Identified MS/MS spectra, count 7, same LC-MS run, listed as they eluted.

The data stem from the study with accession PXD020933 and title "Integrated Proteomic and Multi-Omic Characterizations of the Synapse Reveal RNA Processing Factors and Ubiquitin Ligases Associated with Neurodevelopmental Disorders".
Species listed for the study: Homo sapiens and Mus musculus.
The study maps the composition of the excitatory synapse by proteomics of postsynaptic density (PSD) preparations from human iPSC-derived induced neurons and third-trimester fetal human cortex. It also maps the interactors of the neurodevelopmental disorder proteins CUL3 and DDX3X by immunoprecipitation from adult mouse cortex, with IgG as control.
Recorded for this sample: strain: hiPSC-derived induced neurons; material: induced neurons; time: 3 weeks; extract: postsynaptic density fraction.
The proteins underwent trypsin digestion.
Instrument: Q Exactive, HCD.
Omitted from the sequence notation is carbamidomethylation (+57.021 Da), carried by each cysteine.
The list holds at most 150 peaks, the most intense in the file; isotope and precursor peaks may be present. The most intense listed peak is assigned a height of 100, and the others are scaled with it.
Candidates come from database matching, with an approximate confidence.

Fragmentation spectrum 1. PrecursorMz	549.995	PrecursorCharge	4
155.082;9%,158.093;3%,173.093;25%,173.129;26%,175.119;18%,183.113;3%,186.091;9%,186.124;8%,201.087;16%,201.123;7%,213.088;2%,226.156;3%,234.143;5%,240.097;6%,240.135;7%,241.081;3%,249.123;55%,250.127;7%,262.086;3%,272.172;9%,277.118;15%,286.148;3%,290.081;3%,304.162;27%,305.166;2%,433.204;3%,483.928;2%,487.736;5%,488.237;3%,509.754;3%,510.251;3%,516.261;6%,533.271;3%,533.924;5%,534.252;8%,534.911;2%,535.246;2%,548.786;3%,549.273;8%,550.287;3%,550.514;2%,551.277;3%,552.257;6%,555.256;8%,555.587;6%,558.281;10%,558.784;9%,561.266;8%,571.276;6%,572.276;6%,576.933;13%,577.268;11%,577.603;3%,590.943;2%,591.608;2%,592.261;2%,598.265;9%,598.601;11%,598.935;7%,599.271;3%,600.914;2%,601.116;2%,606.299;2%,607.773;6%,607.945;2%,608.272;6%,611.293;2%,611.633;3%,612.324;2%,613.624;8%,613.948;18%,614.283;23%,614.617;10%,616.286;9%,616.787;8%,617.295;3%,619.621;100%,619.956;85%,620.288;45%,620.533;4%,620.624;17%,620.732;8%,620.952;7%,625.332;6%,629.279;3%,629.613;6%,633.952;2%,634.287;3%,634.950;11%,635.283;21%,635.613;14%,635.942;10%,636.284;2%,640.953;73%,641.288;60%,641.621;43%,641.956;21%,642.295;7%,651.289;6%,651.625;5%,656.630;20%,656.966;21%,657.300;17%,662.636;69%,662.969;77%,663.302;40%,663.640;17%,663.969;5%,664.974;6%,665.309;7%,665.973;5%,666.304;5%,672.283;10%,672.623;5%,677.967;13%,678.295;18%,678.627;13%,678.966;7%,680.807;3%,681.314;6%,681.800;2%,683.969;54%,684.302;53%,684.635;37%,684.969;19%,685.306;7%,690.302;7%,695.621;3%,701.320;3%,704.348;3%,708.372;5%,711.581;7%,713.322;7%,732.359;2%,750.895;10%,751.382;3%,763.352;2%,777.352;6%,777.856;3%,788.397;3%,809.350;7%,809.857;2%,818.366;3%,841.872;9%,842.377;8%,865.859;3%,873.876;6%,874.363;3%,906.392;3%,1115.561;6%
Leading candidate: FEQERM(+15.99)EQERQEQEER (0.99)
Peaks accounted for: {"175.119": "y1", "304.162": "y2", "433.204": "y3", "561.266": "y4", "690.302": "y5", "818.366": "y6", "487.736": "y7++", "552.257": "y8++", "616.286": "y9++", "680.807": "y10++", "555.256": "y12+++", "598.265": "y13+++", "640.953": "y14+++", "683.969": "y15+++", "277.118": "b2", "158.093": "y1-NH3", "286.148": "y2-H2O", "607.773": "y9-NH3++", "873.876": "b13-H2O++", "874.363": "b13-NH3++", "249.123": "a2", "250.127": "a2 isotope", "305.166": "y2 isotope", "488.237": "y7++ isotope", "555.587": "y12+++ isotope", "598.601": "y13+++ isotope", "598.935": "y13+++ 2nd isotope", "599.271": "y13+++ 3rd isotope", "608.272": "y9-NH3++ isotope", "616.787": "y9++ isotope", "617.295": "y9++ 2nd isotope", "641.288": "y14+++ isotope", "641.621": "y14+++ 2nd isotope", "641.956": "y14+++ 3rd isotope", "684.302": "y15+++ isotope", "684.635": "y15+++ 2nd isotope", "684.969": "y15+++ 3rd isotope"}

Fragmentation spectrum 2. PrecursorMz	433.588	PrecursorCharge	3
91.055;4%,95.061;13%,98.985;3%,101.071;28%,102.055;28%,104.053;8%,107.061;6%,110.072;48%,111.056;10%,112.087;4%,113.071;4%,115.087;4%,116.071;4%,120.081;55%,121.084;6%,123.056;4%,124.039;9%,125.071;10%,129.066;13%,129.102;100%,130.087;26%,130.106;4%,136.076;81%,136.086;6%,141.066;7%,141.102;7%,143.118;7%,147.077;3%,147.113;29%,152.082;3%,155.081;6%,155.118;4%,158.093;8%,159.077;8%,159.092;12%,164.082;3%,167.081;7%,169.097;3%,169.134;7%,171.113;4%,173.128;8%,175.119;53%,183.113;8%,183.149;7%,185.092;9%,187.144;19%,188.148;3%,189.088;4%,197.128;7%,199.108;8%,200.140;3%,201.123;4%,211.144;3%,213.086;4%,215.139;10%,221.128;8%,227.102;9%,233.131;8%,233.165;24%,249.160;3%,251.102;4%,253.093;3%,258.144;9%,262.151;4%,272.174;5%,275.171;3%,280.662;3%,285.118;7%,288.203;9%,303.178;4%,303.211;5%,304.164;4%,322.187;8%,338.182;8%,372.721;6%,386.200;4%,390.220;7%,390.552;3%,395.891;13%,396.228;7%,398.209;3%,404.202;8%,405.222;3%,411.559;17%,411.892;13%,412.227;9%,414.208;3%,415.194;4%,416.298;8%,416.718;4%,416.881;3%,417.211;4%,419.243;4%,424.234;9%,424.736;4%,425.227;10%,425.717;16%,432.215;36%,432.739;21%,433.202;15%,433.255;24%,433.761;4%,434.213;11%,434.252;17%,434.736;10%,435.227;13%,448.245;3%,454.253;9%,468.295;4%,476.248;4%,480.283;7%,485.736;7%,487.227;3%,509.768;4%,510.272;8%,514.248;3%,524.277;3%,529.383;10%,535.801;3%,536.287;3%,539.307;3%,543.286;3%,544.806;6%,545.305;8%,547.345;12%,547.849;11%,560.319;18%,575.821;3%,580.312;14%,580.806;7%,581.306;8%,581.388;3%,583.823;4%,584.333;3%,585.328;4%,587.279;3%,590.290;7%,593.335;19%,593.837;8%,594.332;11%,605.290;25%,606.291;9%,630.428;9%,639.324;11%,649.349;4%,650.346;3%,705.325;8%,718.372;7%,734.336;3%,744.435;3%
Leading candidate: LPESNQTLLRK (0.90)
Peaks accounted for: {"147.113": "y1", "303.211": "y2", "416.298": "y3", "529.383": "y4", "630.428": "y5", "480.283": "y8++", "544.806": "y9++", "593.335": "y10++", "395.891": "y10+++", "211.144": "b2", "129.102": "y1-H2O", "130.087": "y1-NH3", "200.140": "y3-NH3++", "535.801": "y9-H2O++", "536.287": "y9-NH3++", "584.333": "y10-H2O++", "183.149": "a2", "101.071": "immonium Q", "102.055": "immonium E", "112.087": "immonium R-NH3", "130.106": "y1-H2O isotope", "396.228": "y10+++ isotope", "545.305": "y9++ isotope", "593.837": "y10++ isotope"}

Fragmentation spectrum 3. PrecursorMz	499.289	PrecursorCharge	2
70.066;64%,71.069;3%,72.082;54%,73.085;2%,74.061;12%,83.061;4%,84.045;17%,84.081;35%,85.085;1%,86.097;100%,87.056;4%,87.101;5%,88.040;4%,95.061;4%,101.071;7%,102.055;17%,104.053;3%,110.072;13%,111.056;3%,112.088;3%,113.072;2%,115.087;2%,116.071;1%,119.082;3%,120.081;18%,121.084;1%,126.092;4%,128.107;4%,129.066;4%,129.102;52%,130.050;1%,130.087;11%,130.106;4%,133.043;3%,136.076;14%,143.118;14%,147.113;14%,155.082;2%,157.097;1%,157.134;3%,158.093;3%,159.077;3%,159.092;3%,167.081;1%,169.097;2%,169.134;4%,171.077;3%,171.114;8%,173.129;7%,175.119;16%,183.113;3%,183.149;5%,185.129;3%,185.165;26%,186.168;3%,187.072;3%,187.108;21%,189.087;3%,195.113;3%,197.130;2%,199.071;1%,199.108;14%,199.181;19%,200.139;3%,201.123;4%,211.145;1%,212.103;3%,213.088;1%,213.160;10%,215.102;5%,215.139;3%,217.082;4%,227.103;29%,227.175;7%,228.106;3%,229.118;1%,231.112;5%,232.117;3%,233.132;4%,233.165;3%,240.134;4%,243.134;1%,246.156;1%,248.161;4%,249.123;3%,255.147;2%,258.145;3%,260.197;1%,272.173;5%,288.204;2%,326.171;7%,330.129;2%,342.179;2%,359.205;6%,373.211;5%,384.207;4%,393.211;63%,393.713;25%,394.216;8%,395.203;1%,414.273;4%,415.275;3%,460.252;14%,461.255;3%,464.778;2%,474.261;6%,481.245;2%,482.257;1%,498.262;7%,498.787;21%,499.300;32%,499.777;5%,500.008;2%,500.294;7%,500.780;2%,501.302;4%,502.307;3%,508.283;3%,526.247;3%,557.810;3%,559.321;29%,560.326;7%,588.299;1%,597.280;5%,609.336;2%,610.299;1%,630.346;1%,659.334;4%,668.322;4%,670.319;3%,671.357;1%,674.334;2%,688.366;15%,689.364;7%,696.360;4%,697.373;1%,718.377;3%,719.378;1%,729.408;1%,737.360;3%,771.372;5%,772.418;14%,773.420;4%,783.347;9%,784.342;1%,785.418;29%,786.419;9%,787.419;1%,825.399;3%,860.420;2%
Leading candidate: VLPEVTPSR (0.99)
Peaks accounted for: {"175.119": "y1", "359.205": "y3", "460.252": "y4", "559.321": "y5", "688.366": "y6", "785.418": "y7", "393.211": "y7++", "213.160": "b2", "158.093": "y1-NH3", "342.179": "y3-NH3", "384.207": "y7-H2O++", "185.165": "a2", "171.114": "int. TP-CO", "173.129": "int. VT-CO", "183.113": "int. VT-H2O", "183.149": "int. LP-CO", "199.108": "int. TP", "201.123": "int. VT", "211.145": "int. LP", "227.103": "int. PE", "229.118": "int. EV", "326.171": "int. PEV", "70.066": "immonium P", "72.082": "immonium V", "74.061": "immonium T", "84.045": "immonium E-H2O", "86.097": "immonium L/I", "102.055": "immonium E", "112.088": "immonium R-NH3", "71.069": "immonium P isotope", "73.085": "immonium V isotope", "87.101": "immonium L/I isotope", "186.168": "a2 isotope", "228.106": "int. PE isotope", "393.713": "y7++ isotope", "394.216": "y7++ 2nd isotope", "461.255": "y4 isotope", "560.326": "y5 isotope", "689.364": "y6 isotope", "786.419": "y7 isotope", "787.419": "y7 2nd isotope"}

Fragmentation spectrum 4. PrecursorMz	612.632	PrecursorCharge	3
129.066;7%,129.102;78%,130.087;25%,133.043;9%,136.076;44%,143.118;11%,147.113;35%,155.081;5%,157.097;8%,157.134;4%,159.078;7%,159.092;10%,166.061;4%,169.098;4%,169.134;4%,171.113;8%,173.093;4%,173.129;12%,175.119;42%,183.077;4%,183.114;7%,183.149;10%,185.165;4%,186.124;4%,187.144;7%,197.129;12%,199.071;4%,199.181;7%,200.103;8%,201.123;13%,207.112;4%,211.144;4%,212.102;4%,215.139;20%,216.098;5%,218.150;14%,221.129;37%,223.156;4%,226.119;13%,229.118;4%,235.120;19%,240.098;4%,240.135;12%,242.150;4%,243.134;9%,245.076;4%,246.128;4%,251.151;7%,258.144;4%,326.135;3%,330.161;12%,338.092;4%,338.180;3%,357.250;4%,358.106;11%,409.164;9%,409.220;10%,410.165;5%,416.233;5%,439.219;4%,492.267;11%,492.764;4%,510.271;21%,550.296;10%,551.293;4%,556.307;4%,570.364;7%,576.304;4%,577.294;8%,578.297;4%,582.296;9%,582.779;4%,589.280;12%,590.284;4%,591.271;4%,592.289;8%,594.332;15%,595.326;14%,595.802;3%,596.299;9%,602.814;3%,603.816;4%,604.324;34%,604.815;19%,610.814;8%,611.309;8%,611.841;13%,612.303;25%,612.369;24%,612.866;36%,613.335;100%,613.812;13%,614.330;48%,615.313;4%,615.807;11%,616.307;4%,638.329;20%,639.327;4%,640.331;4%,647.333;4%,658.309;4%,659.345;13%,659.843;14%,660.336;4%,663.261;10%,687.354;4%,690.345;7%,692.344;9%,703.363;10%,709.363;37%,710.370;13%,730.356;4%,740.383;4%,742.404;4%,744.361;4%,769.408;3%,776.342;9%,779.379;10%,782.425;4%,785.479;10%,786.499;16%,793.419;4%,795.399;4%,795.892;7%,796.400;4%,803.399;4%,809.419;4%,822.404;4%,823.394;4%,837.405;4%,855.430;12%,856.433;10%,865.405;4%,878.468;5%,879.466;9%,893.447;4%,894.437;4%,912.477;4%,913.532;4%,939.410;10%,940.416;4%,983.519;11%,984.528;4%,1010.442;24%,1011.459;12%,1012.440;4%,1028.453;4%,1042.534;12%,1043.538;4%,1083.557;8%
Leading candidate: EDMAPHIYAVAQTAYR (0.90)
Peaks accounted for: {"175.119": "y1", "338.180": "y2", "409.220": "y3", "510.271": "y4", "638.329": "y5", "709.363": "y6", "879.466": "y8", "1042.534": "y9", "245.076": "b2", "1028.453": "b9", "692.344": "y6-NH3", "358.106": "b3-H2O", "663.261": "b6-H2O", "776.342": "b7-H2O", "939.410": "b8-H2O", "1010.442": "b9-H2O", "242.150": "int. AVA", "136.076": "immonium Y", "639.327": "y5 isotope", "710.370": "y6 isotope", "940.416": "b8-H2O isotope", "1043.538": "y9 isotope"}

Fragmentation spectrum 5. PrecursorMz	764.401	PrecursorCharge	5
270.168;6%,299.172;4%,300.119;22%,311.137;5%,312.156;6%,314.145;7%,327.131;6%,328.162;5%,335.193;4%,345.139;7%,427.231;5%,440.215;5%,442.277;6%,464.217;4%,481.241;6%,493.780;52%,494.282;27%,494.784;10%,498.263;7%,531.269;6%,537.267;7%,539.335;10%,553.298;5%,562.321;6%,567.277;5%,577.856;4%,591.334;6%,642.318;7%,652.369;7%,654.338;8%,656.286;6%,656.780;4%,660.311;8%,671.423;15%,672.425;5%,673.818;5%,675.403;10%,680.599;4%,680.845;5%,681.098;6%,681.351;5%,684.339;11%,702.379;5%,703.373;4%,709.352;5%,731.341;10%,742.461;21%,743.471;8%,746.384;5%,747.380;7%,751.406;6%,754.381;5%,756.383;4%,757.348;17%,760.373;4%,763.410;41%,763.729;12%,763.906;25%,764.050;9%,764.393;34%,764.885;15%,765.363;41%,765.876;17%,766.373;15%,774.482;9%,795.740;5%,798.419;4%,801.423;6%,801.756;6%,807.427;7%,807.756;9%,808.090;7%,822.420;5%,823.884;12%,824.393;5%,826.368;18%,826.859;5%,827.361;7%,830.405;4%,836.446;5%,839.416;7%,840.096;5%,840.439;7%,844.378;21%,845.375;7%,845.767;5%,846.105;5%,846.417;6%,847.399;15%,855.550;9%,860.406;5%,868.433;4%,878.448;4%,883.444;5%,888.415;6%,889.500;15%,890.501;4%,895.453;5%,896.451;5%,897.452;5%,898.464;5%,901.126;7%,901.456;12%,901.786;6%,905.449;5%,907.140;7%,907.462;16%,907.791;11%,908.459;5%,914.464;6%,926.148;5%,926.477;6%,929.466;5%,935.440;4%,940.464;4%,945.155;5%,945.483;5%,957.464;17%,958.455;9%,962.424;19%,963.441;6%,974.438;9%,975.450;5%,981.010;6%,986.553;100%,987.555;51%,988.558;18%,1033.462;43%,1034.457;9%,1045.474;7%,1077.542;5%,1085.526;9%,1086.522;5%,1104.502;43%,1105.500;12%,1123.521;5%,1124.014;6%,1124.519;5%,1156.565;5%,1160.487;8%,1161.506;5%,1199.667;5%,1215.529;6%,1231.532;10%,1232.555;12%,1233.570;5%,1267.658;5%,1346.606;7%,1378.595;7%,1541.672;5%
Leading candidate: SPDPGILAYKPGSESVHTVDKPTSPSAIPDVLQVSTK (0.90)
Peaks accounted for: {"335.193": "y3", "562.321": "y5", "675.403": "y6", "774.482": "y7", "889.500": "y8", "986.553": "y9", "493.780": "y9++", "926.148": "y27+++", "300.119": "b3", "567.277": "b6", "751.406": "b8", "914.464": "b9", "868.433": "b17++", "684.339": "b20+++", "883.444": "b26+++", "312.156": "int. PDV", "553.298": "int. PDVLQ", "652.369": "int. PDVLQV", "494.282": "y9++ isotope", "494.784": "y9++ 2nd isotope", "890.501": "y8 isotope", "926.477": "y27+++ isotope", "987.555": "y9 isotope", "988.558": "y9 2nd isotope"}

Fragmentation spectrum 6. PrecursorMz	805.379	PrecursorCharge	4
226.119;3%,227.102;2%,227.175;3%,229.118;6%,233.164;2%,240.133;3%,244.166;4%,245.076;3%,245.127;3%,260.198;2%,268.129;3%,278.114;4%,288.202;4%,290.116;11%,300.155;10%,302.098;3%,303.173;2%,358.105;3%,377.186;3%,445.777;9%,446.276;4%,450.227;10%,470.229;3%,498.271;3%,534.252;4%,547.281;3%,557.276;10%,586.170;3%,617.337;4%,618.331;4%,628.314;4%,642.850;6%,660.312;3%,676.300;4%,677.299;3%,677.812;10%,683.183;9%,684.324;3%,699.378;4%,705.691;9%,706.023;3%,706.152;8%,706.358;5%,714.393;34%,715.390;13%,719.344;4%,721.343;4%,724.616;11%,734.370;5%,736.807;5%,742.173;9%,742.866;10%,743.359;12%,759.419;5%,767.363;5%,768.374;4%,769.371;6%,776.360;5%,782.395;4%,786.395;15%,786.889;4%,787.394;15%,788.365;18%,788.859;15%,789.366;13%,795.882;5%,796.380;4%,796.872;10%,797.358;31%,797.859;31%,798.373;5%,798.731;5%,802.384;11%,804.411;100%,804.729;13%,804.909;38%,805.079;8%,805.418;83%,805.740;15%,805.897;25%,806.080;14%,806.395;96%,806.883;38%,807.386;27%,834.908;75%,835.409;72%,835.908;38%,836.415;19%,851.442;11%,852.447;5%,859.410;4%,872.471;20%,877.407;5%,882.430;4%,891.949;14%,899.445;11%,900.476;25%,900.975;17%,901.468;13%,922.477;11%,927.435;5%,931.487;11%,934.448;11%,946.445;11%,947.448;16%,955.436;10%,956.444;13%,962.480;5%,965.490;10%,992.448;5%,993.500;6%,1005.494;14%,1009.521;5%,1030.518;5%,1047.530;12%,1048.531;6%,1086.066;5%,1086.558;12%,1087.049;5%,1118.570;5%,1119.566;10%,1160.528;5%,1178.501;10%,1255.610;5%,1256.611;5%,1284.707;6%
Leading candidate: AAM(+15.99)FPETLDEGMQIPSTQFDAAHPTNVQR (0.90)
Peaks accounted for: {"303.173": "y2", "617.337": "y5", "714.393": "y6", "851.442": "y7", "922.477": "y8", "1255.610": "y11", "628.314": "y11++", "742.866": "y13++", "786.395": "y14++", "834.908": "y15++", "290.116": "b3", "877.407": "b8", "992.448": "b9", "1178.501": "b11", "882.430": "y16-H2O++", "226.119": "b3-CH4SO", "859.410": "b8-H2O", "302.098": "int. DEG", "715.390": "y6 isotope", "786.889": "y14++ isotope", "835.409": "y15++ isotope", "835.908": "y15++ 2nd isotope", "836.415": "y15++ 3rd isotope", "852.447": "y7 isotope", "1256.611": "y11 isotope"}

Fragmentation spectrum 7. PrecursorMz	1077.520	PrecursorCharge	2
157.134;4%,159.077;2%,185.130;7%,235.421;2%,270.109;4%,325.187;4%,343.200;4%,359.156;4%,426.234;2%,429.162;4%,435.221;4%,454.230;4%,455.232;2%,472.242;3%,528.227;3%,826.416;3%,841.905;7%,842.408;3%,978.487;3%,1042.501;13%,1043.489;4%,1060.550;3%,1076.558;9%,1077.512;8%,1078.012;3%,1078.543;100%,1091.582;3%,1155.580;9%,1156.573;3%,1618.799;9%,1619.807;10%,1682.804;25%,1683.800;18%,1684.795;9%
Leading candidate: AIGTEPDTDVLSEIM(+15.99)NSFAK (0.90)
Peaks accounted for: {"826.416": "y7", "1042.501": "y9", "1155.580": "y10", "1682.804": "y15", "841.905": "y15++", "185.130": "b2", "343.200": "b4", "472.242": "b5", "1091.582": "y10-CH4SO", "1618.799": "y15-CH4SO", "325.187": "b4-H2O", "454.230": "b5-H2O", "157.134": "a2", "159.077": "int. GT", "429.162": "int. PDTD", "455.232": "b5-H2O isotope", "842.408": "y15++ isotope", "1619.807": "y15-CH4SO isotope", "1683.800": "y15 isotope", "1684.795": "y15 2nd isotope"}